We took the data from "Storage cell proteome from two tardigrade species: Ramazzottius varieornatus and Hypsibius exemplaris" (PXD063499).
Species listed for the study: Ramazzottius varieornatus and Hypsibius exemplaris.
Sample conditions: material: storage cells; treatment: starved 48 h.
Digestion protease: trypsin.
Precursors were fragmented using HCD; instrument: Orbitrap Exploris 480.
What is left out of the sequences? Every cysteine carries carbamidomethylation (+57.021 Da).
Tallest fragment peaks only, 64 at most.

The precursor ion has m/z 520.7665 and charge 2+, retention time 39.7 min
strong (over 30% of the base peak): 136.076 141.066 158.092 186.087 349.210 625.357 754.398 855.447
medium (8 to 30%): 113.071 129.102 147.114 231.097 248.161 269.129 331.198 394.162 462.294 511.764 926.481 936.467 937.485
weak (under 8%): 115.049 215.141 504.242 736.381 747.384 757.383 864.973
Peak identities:
147.11 y1 +K
248.16 y2 +T
349.21 y3 +T
462.29 y4 +I
625.36 y5 +Y
754.40 y6 +E
855.45 y7 +T
926.48 y8 +A
186.09 b2 +NA
129.10 y1-H2O
331.20 y3-H2O
269.13 b3-H2O
158.09 a2
511.76 precursor-H2O++
215.14 internal IT
231.10 internal TE
394.16 internal TEY
136.08 imm. Y
Peptide: NATEYITTK (99%)
Modified residues: none
Molecular formula: C45H73N11O17
Theoretical neutral mass: 1039.5186 Da
Cleavages seen: 8 of 8
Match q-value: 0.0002
Source protein: Spectrin beta chain (RvY_10260-1, A0A1D1VL71)
Taxon: Ramazzottius varieornatus
Measured neutral mass: 1039.518 Da
Residues the ladder does not order: none